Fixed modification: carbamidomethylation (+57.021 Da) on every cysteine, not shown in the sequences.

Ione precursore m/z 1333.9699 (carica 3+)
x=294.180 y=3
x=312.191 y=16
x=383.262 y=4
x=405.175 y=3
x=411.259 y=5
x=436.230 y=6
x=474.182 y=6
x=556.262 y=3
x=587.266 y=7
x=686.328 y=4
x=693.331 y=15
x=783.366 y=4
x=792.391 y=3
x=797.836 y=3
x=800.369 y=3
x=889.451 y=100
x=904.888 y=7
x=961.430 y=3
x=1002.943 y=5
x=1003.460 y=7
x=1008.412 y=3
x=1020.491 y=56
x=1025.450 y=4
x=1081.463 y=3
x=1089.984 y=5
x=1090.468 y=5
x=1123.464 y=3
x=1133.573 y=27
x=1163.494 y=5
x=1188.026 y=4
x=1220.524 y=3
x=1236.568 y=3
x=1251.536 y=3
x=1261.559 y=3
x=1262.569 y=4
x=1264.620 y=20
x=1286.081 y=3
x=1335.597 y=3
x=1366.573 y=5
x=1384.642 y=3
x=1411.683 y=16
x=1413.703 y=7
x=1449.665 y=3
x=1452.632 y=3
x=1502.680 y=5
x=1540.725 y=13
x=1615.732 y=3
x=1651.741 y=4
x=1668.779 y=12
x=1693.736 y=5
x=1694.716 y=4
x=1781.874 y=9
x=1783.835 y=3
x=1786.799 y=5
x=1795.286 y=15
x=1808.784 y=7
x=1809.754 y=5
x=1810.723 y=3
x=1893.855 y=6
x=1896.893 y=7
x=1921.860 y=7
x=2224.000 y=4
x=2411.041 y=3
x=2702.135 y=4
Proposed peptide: TLPVPMMNIVNGGEHADNNVDIQEFMIMPVGAENFR - 0.90
Chemical formula: C173H271N47O54S4 | Monoisotopic mass: 3998.8787 Da | Explained intensity: 66% | Bond coverage: 14 of 35 | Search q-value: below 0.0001 | Observed mass: 3998.888 Da
Fragment assignments: b3-H2O 294.180; b3 312.191; a4 383.262; int. QEF 405.175; b4 411.259; y3 436.230; int. PMMN 474.182; int. PVPMM 556.262; int. PMMNI 587.266; y6 693.331; y7 792.391; y8 889.451; y9-NH3 1003.460; y9 1020.491; y10 1133.573; y11 1264.620; y12 1411.683; y13 1540.725; y14-NH3 1651.741; y14 1668.779; y15 1781.874; y32-NH3 2+ 1786.799; y16 1896.893

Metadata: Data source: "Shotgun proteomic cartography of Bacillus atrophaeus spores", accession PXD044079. The sample was taken from Bacillus atrophaeus ATCC 9372. Cleaved with trypsin. Acquisition was done on Q Exactive HF.